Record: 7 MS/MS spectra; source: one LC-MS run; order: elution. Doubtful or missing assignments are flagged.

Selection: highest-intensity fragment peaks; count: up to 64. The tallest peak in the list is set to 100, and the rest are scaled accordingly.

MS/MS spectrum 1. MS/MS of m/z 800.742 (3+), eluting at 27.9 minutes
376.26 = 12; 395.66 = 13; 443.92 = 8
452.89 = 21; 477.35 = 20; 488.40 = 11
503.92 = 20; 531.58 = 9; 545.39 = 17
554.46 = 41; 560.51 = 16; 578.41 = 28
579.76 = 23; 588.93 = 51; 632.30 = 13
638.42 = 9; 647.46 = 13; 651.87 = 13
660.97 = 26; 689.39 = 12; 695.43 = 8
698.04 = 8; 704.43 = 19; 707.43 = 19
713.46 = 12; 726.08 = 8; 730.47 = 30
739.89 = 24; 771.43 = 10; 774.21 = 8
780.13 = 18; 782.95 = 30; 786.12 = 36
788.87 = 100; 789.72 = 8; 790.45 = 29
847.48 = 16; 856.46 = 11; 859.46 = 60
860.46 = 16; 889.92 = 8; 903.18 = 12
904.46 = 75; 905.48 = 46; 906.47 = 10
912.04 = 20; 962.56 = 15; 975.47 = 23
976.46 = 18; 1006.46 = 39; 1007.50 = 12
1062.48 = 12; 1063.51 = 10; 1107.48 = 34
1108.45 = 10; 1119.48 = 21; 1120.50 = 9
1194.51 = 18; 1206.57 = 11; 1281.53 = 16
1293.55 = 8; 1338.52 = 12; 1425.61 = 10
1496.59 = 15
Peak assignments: 376.26 y1 | 443.92 y6-18^2 | 452.89 y6^2 | 477.35 y2 | 488.40 y7^2 | 554.46 b8^2 | 560.51 y9^2 | 578.41 y3 | 588.93 b9-18^2 | 632.30 b10-18^2 | 647.46 y11^2 | 660.97 b11-18^2 | 698.04 y12^2 | 704.43 b12-18^2 | 707.43 y4 | 713.46 b12^2 or b5-17 | 730.47 b5 | 739.89 b13-18^2 | 771.43 y13^2 | 790.45 y5 | 847.48 b15^2 | 859.46 b6 | 860.46 b6 iso1 | 904.46 y6 | 905.48 y6 iso1 | 912.04 b16^2 or y16-18^2 | 962.56 b17^2 | 975.47 y7 | 1006.46 b7 | 1007.50 b7 iso1 | 1062.48 y8 | 1063.51 y8 iso1 | 1107.48 b8 | 1108.45 b8 iso1 | 1119.48 y9 | 1120.50 y9 iso1 | 1194.51 b9 | 1206.57 y10 | 1281.53 b10 | 1293.55 y11 | 1338.52 b11 | 1425.61 b12 | 1496.59 b13
Best match: (+229.16)-SENGLEFTSSGSANT(-18.01)ETTK(+229.16), medium, 75%; alternatively (+229.16)-SENGLEFTSSGSANTE(-18.01)TTK(+229.16), very low, 15%
Same sequence; the site is what is uncertain.

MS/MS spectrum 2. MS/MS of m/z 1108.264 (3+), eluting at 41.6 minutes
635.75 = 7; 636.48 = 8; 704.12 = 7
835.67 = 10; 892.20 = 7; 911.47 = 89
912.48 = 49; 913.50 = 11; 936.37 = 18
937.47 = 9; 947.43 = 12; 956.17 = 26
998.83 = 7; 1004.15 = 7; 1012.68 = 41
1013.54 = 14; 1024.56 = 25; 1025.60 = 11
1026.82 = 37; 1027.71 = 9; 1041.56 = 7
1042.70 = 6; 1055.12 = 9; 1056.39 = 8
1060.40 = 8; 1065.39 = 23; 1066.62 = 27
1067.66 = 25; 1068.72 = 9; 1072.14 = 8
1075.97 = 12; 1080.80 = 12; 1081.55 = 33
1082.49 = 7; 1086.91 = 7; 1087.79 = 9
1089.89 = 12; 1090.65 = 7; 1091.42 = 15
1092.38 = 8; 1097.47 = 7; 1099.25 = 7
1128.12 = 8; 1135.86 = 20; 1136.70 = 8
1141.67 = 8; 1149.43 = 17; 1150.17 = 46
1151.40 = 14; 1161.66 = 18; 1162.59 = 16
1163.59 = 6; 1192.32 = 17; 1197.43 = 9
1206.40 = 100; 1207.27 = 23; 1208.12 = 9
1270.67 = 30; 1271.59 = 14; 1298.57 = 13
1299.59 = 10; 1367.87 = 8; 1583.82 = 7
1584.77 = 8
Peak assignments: 635.75 b7^2 | 835.67 b10^2 | 892.20 b11^2 | 911.47 y8 | 912.48 y8 iso1 | 947.43 b12-17^2 or b12-18^2 | 956.17 b12^2 | 1012.68 b13^2 | 1024.56 y9 | 1025.60 y9 iso1 | 1026.82 y17^2 | 1072.14 b14-18^2 | 1081.55 b14^2 | 1149.43 b15^2 | 1161.66 y10 | 1162.59 y10 iso1 | 1206.40 b16^2 | 1270.67 b7 | 1271.59 b7 iso1 | 1298.57 y11 | 1299.59 y11 iso1 | 1367.87 b19^2
Best match: (+229.16)-GC(+125.05)GPEK(+229.16)DHVYLQLHHLPPEQLATR as its M+1 isotope, fairly high, 90%
Formula: C143[13C]8H235N39[15N]2O41S
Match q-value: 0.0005
Residues the ladder does not order: G1-D7, H8-Y10, P17-E19, Q20-R24

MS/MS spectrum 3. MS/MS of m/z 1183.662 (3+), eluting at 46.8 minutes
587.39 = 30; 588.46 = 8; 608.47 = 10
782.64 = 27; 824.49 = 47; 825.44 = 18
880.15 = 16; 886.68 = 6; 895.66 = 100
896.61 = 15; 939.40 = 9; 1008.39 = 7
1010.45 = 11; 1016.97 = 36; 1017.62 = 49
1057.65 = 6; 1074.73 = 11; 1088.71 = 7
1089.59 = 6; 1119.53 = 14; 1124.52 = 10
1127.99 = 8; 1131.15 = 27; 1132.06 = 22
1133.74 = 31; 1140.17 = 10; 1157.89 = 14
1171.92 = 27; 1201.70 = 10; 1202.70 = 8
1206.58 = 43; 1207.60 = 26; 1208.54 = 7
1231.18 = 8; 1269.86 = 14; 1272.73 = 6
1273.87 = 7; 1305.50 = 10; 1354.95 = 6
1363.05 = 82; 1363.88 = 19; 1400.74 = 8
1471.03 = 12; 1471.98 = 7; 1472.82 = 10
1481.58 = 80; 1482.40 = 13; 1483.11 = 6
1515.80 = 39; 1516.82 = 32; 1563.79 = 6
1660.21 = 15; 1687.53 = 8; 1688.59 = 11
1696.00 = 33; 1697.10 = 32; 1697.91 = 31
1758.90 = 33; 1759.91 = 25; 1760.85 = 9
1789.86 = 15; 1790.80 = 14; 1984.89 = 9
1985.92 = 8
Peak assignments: 587.39 b1 | 588.46 b1 iso1 | 608.47 y3 | 782.64 y10^2 | 824.49 y5 | 825.44 y5 iso1 | 880.15 b11^2 | 886.68 y12-18^2 | 895.66 y12^2 | 939.40 y6 | 1010.45 y7 | 1016.97 y14^2 | 1074.73 y15^2 | 1088.71 b5 | 1089.59 b5 iso1 | 1133.74 b22^3 | 1171.92 b14^2 | 1201.70 b6 | 1202.70 b6 iso1 | 1206.58 y9 | 1207.60 y9 iso1 | 1269.86 b16^2 | 1272.73 b7 | 1305.50 b17^2 | 1363.05 b18^2 | 1400.74 b8 | 1471.03 b20^2 | 1481.58 y22^2 | 1515.80 b9 | 1516.82 b9 iso1 | 1563.79 y10 | 1758.90 b11 | 1759.91 b11 iso1 | 1789.86 y12 | 1790.80 y12 iso1 | 1984.89 b13 | 1985.92 b13 iso1
Best match: (+229.16)-K(+229.16)PYQLIAQDNEPEK(+229.16)PVADSETK(+229.16)M as its M+1 isotope, high, 98%
Formula: C146[13C]16H263N33[15N]4O48S
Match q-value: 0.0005
Residues the ladder does not order: P2-L5, N10-E11, P12-E13, P15-V16, S19-E20, T21-K22

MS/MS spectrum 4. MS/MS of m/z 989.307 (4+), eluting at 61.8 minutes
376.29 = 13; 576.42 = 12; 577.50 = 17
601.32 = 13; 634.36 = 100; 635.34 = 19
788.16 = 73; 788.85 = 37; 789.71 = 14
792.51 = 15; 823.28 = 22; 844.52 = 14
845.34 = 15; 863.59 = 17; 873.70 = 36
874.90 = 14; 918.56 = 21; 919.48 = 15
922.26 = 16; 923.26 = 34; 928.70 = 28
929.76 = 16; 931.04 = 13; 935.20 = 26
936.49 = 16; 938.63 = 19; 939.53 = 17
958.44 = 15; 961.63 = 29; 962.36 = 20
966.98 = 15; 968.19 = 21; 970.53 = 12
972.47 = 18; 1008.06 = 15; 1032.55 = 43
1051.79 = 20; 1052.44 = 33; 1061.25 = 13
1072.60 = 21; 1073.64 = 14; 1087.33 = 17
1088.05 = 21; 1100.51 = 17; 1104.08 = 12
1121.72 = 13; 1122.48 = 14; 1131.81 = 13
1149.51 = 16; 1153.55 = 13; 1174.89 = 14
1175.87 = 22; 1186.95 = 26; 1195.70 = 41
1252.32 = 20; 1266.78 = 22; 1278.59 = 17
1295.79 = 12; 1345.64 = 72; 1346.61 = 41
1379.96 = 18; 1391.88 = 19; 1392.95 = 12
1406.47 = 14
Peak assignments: no assignments
Best match: unassigned

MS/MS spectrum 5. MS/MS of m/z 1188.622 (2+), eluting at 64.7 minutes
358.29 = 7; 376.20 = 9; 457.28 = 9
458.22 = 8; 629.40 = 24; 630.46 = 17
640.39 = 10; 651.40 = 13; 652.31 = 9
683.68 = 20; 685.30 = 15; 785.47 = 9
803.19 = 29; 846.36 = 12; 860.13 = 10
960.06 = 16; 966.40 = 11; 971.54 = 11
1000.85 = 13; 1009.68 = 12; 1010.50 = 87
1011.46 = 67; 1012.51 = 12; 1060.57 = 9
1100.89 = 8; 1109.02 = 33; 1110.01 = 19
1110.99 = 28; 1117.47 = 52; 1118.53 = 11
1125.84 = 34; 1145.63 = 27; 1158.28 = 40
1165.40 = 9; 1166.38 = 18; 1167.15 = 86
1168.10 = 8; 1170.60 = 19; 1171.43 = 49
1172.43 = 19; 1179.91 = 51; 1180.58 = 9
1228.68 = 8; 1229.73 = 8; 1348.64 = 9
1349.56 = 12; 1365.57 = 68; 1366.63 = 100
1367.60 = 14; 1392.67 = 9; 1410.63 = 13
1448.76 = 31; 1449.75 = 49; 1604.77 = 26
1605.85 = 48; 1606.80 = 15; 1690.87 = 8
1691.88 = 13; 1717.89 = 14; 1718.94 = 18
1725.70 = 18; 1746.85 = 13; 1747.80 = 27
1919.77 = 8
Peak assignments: 376.20 y1 | 457.28 b2 | 651.40 y3 | 683.68 y8^2 | 685.30 b3 | 960.06 y12^2 | 966.40 y5 | 1009.68 y13^2 | 1010.50 b6 | 1011.46 b6 iso1 | 1348.64 y8-17 | 1365.57 y8 | 1392.67 b9-17 | 1690.87 y11
Best match: (+229.16)-QVC(+125.05)PLDNREWEFQK(+229.16) as its M+1 isotope, low, 60%; alternatively (+229.16)-QVC(+125.05)PLDN(+0.98)REWEFQK(+229.16), very low, 35%
The 1 Da shift has two readings: isotope or deamidation.

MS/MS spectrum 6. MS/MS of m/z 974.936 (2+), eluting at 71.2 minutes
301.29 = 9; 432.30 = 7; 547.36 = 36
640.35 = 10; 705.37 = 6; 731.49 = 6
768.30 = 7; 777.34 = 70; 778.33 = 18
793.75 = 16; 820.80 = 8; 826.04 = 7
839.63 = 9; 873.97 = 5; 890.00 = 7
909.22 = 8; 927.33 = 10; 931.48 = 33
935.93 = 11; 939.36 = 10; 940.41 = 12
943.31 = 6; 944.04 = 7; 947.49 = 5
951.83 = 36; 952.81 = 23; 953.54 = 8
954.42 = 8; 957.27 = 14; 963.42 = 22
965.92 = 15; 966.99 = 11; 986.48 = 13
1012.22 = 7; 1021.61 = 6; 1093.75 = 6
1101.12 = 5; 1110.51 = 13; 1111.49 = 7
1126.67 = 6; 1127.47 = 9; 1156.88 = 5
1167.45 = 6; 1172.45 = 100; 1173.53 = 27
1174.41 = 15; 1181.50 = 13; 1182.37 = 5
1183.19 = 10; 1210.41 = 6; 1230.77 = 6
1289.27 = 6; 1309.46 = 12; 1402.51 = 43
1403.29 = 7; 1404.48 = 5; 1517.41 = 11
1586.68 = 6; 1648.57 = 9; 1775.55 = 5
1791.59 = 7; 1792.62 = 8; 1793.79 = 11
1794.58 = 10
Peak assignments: 301.29 b1 | 432.30 b2 | 547.36 b3 | 640.35 y5 | 768.30 y6 | 777.34 b5 | 778.33 b5 iso1 | 839.63 y7 | 963.42 b6 | 965.92 parent-18^2 | 986.48 y8 | 1110.51 b7 | 1111.49 b7 iso1 | 1172.45 y9 | 1173.53 y9 iso1 | 1181.50 b8 | 1182.37 b8 iso1 | 1309.46 b9 | 1402.51 y11 | 1517.41 y12 | 1586.68 b11 | 1648.57 y13
Best match: (+229.16)-AMDS(+27.99)DWFAQNYMGR, fairly high, 90%
Formula: C82[13C]4H122N21[15N]O26S2
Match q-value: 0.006
Residues the ladder does not order: S4-D5, N10-Y11, M12-R14

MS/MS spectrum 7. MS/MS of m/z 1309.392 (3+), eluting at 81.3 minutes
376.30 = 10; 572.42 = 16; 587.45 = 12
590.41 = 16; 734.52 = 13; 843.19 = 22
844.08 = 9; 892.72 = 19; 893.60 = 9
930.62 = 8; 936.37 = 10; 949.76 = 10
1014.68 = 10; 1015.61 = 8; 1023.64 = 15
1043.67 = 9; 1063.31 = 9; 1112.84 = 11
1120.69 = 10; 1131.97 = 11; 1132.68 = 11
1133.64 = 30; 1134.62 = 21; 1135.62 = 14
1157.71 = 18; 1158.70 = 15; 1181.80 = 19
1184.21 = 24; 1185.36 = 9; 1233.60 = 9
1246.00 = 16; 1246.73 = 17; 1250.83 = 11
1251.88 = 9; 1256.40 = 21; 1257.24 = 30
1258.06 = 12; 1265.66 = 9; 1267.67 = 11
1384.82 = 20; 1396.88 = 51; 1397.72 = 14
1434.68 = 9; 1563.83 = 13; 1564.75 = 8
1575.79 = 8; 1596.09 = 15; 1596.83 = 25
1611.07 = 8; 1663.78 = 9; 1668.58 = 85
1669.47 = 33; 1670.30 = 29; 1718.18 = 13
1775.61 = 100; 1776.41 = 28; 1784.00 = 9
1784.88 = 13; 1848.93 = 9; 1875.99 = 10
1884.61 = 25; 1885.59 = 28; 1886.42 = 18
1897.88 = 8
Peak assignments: 376.30 y1 | 572.42 y3-18 | 587.45 b1 | 590.41 y3 | 734.52 b2 | 930.62 b4 | 949.76 b13^2 | 1014.68 y13^2 | 1043.67 b5 | 1112.84 b23^3 | 1120.69 y15^2 | 1131.97 b15^2 | 1133.64 y6 | 1134.62 y6 iso1 | 1181.80 b16^2 | 1184.21 b25^3 | 1246.00 b17^2 | 1396.88 b20^2 | 1434.68 y9 | 1563.83 y10 | 1564.75 y10 iso1 | 1575.79 b21^2 | 1611.07 b22^2 | 1668.58 b23^2 | 1718.18 b24^2 | 1775.61 b25^2 | 1784.88 b12
Best match: (+229.16)-K(+229.16)FPVLN(+0.98)PATEEVIC(+125.05)HVEEGDK(+229.16)ADVDK(+229.16) as its M+1 isotope, fairly high, 90%
Formula: C164[13C]16H286N36[15N]4O54S
Residues the ladder does not order: P3-V4, N6-E11, C14-H15, E18-D20

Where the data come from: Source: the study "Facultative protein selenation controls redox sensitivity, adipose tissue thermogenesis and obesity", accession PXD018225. Species: Mus musculus. Tissue homogenized with TCEP and iodoacetamide or NEM alkylation, LysC/trypsin digestion, C18 SPE; nanoLC C18 180 min gradient, data-dependent MS/MS on Orbitrap (Fusion/Velos), some experiments with TMT SPS-MS3 quantitation. The protease used was trypsin. Spectra were acquired by CID fragmentation; the instrument was LTQ Orbitrap Velos. Fragment masses are of low resolution, good to about 0.5 m/z.